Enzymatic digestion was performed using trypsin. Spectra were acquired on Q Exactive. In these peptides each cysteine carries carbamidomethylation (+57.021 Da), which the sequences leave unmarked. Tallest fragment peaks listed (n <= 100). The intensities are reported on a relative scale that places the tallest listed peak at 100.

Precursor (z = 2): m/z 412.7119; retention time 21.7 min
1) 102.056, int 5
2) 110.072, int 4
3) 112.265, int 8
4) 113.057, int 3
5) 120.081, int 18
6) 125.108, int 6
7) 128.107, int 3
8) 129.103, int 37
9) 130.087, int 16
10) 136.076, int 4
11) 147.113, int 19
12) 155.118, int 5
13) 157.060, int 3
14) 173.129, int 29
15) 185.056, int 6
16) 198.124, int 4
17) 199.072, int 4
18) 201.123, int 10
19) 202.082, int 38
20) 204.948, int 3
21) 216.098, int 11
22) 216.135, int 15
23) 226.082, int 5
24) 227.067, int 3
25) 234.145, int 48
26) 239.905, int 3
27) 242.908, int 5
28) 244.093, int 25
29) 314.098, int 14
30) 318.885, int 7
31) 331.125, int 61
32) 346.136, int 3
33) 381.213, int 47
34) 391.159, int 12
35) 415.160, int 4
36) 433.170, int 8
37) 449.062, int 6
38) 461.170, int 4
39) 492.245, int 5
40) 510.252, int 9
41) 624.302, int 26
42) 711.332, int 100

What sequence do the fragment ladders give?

The precursor is at m/z 412.7119, its charge is 2+, and its neutral mass is 823.409 Da.

y series, read from the C-terminus, starting from water plus a proton (19.018):
y1 147.113: +128.095 = K
y2 234.145: +87.032 = S
y3 381.213: +147.068 = F
y4 510.252: +129.039 = E
y5 624.302: +114.050 = N
y6 711.332: +87.030 = S
Remainder from the last y ion to MH+: 113.08 = L/I

It matches LSNEFSK, which is 823.408 Da by calculation. The mass differences alone cannot distinguish L from I.

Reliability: firm
Ion assignments: {"102.056": "Imm-E", "120.081": "Imm-F", "129.103": "y1-H2O+", "130.087": "y1-NH3+", "147.113": "y1+", "173.129": "a2+", "201.123": "b2+", "202.082": "internal-SN", "216.098": "internal-NE-CO", "216.135": "y2-H2O+", "226.082": "internal-NE-H2O", "234.145": "y2+", "244.093": "internal-NE", "331.125": "internal-SNE", "381.213": "y3+", "391.159": "internal-NEF", "492.245": "y4-H2O+", "510.252": "y4+", "624.302": "y5+", "711.332": "y6+"}